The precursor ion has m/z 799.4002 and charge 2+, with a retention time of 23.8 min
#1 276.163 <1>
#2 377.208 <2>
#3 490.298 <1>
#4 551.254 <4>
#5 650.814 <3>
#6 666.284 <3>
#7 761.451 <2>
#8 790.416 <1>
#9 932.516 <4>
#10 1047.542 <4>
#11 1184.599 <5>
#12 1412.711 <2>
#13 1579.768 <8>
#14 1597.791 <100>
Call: GGALDHDGNGTILTTR
Estimated confidence: 0.99
Not ruled out: none close
PTMs: none | Molecular formula: C65H108N22O25 | Calculated mass: 1596.7856 Da | Mass error: +0.2 ppm | Matched intensity: 89% | Cleavages seen: 6 of 15 | Protein: Porphyromonas-type peptidyl-arginine deiminase (CCNA_00211, A0A0H3C5E1) | Observed mass: 1596.786 Da | Stretches of unproven order: G1-A3, L4-D5, G8-N9, G10-I12, L13-R16
Matched peaks:
| m/z | ion |
|---|---|
| 490.298 | y4 |
| 551.254 | b6 |
| 666.284 | b7 |
| 761.451 | y7 |
| 932.516 | y9 |
| 1047.542 | y10 |
| 1184.599 | y11 |
| 1412.711 | y13 |
| 1597.791 | precursor |

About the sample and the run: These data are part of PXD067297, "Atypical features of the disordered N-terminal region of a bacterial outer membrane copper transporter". The sample was obtained from Caulobacter vibrioides NA1000. Recorded for this sample: strain: NA1000; medium: PYE. Protease: trypsin. The mass spectrometer was timsTOF Pro.